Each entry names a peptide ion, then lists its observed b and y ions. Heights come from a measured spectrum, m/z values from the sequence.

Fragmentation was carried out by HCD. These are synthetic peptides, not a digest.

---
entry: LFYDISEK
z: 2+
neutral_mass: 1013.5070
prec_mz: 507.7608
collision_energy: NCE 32
m_z: [147.113, 261.160, 276.155, 363.187, 377.685, 424.223, 451.219, 476.271, 539.250, 591.298, 754.362, 901.430]
intensity: [7, 20, 8, 30, 1, 1, 1, 28, 2, 22, 100, 35]
annotation: ["y1", "b2", "y2", "y3", "y6(2+)", "b3", "y7(2+)", "y4", "b4", "y5", "y6", "y7"]

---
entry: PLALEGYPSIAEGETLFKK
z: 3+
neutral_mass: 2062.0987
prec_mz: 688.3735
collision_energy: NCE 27
m_z: [147.113, 211.144, 275.208, 282.181, 395.265, 411.740, 422.276, 476.261, 511.779, 524.308, 535.360, 568.322, 581.329, 611.838, 636.408, 660.364, 741.896, 744.393, 765.451, 770.406, 822.472, 834.928, 841.445, 891.470, 926.988, 928.477, 951.515, 983.530, 1022.552, 1041.562, 1112.599, 1135.636, 1222.668, 1319.721]
intensity: [8, 64, 8, 59, 16, 10, 9, 10, 22, 19, 2, 8, 12, 3, 12, 78, 6, 44, 6, 44, 39, 48, 2, 42, 100, 34, 39, 26, 57, 9, 5, 8, 8, 36]
annotation: ["y1", "b2", "y2", "b3", "b4", "y7(2+)", "y3", "y8(2+)", "y9(2+)", "b5", "y4", "y10(2+)", "b6", "y11(2+)", "y5", "y12(2+)", "y13(2+)", "b7", "y6", "y14(2+)", "y7", "y15(2+)", "b8", "y16(2+)", "y17(2+)", "b9", "y8", "y18(2+)", "y9", "b10", "b11", "y10", "y11", "y12"]

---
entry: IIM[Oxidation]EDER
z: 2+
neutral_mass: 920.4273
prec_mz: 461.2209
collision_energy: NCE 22
m_z: [175.119, 227.175, 304.162, 348.137, 374.211, 404.679, 419.188, 503.253, 548.231, 618.280, 695.266, 747.323, 808.351]
intensity: [2, 33, 9, 14, 10, 30, 3, 1, 17, 3, 100, 1, 13]
annotation: ["y1", "b2", "y2", "y5(2+)", "b3", "y6(2+)", "y3", "b4", "y4", "b5", "y5", "b6", "y6"]

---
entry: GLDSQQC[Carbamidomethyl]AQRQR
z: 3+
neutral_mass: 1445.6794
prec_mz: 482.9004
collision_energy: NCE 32
m_z: [171.113, 175.119, 286.140, 294.172, 303.178, 329.691, 373.172, 409.706, 459.279, 473.735, 537.765, 572.762, 581.281, 638.794, 658.374, 695.336, 818.405, 946.464]
intensity: [9, 3, 2, 1, 1, 1, 1, 3, 1, 8, 8, 2, 42, 100, 1, 1, 1, 1]
annotation: ["b2", "y1", "b3", "y4(2+)", "y2", "y5(2+)", "b4", "y6(2+)", "y3", "y7(2+)", "y8(2+)", "b10(2+)", "y9(2+)", "y10(2+)", "y5", "y11(2+)", "y6", "y7"]

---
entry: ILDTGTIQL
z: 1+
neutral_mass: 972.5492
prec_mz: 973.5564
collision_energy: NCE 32
m_z: [132.102, 227.175, 260.160, 342.202, 373.245, 443.250, 474.292, 500.271, 601.319, 632.361, 714.403, 842.462]
intensity: [3, 63, 73, 77, 11, 40, 3, 28, 100, 5, 19, 8]
annotation: ["y1", "b2", "y2", "b3", "y3", "b4", "y4", "b5", "b6", "y6", "b7", "b8"]